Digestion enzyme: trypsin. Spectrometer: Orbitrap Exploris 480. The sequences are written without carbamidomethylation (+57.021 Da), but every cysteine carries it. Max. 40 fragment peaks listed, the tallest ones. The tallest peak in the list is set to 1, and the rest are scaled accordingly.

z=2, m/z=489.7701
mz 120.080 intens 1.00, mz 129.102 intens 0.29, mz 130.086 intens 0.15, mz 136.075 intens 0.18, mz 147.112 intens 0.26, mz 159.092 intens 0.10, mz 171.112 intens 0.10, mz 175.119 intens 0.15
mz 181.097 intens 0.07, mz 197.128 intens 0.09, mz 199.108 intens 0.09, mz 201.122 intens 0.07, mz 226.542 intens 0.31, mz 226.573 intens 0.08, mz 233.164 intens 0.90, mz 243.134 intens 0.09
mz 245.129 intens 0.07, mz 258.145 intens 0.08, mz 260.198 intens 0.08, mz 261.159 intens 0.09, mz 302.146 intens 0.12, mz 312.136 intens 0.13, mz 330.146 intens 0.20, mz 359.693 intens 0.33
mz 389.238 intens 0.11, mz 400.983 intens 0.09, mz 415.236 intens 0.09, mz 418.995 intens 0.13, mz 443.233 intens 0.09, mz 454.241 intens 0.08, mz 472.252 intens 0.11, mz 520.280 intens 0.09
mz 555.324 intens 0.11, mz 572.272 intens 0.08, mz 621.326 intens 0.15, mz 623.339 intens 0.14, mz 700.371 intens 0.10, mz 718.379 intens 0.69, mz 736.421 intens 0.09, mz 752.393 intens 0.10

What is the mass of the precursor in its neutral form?
It is 977.526 Da, since (m/z − 1.00728) × 2 gives that value.

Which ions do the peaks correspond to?
| m/z | ion |
|---|---|
| 147.112 | y1+ +K |
| 389.238 | y3+ +IE |
| 520.280 | y4+ +M |
| 621.326 | y5+ +T |
| 718.379 | y6+ +P |
| 359.693 | y6++ |
| 261.159 | b2+ +FI |
| 129.102 | y1-H2O+ |
| 130.086 | y1-NH3+ |
| 258.145 | y2-H2O+ |
| 700.371 | y6-H2O+ |
| 233.164 | a2+ |
| 171.112 | internal-PT-CO |
| 181.097 | internal-PT-H2O |
| 199.108 | internal-PT |
| 243.134 | internal-IE |
| 245.129 | internal-MI |
| 312.136 | internal-PTM-H2O |
| 330.146 | internal-PTM |
| 443.233 | internal-IPTM |
| 572.272 | internal-PTMIE |
| 120.080 | F immonium |

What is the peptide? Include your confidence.
FIPTMIEK - 0.99

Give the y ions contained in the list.
y1, y3, y4, y5 and y6.

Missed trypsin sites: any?
No missed cleavages.

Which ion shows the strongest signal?
m/z 120.080 represents F immonium, namely the immonium ion of phenylalanine.